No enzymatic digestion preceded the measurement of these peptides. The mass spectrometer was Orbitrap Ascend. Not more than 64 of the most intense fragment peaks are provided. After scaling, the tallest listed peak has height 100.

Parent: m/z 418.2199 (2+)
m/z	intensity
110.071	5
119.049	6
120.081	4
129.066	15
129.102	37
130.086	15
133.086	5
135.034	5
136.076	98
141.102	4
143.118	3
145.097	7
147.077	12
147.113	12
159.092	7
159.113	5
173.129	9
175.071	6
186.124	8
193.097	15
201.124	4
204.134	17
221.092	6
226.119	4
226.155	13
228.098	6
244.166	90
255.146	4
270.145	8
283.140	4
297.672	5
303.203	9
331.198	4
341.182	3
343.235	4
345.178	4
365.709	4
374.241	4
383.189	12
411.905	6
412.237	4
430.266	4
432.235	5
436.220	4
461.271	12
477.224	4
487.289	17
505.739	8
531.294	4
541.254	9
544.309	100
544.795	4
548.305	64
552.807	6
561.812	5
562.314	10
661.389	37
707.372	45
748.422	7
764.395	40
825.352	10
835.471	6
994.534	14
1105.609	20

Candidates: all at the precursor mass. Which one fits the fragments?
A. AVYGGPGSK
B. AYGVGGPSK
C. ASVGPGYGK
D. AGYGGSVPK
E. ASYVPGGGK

Option D. Tally of matched b and y ions: 2 for A, 4 for B, 3 for C, 9 for D and 3 for E.

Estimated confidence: almost certain, 99%
Explained peaks:
  147.11 y1
  244.17 y2
  343.24 y3
  430.27 y4
  487.29 y5
  544.31 y6
  707.37 y7
  764.40 y8
  129.07 b2
  129.10 y1-H2O
  130.09 y1-NH3
  226.16 y2-H2O
  193.10 int(GY-CO)
  221.09 int(GY)
  341.18 int(GSVP)
  136.08 Y immonium
Probable co-eluting peptide: SSLSSAVGK [z=2] - b2 175.07, y2 204.13, y3 303.20, y4 374.24, y5 461.27, y6 548.31, y7 661.39, y8 748.42